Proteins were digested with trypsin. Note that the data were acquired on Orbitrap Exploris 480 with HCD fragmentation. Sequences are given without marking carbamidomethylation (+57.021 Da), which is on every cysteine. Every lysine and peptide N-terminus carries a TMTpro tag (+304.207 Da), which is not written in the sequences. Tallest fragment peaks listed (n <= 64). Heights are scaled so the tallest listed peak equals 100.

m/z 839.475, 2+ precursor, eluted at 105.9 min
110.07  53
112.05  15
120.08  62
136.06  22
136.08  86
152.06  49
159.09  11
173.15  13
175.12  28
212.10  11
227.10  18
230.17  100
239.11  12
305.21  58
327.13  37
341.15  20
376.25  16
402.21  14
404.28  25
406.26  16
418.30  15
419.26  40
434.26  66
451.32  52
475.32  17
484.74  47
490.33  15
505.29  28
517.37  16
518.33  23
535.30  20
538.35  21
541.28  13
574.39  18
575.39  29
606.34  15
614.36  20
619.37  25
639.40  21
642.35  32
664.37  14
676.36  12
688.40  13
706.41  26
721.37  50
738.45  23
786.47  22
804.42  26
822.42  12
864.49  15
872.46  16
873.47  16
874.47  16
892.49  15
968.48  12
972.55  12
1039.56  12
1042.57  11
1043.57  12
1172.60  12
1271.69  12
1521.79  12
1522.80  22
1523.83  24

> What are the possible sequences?
NVTSWFTSK [99%]

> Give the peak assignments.
451.32 = y1, 538.35 = y2, 639.40 = y3, 786.47 = y4, 972.55 = y5, 419.26 = b1, 518.33 = b2, 619.37 = b3, 706.41 = b4, 892.49 = b5, 1039.56 = b6, 688.40 = b4-18, 874.47 = b5-18, 490.33 = a2, 864.49 = a5, 120.08 = imm(F), 159.09 = imm(W), 305.21 = tag ion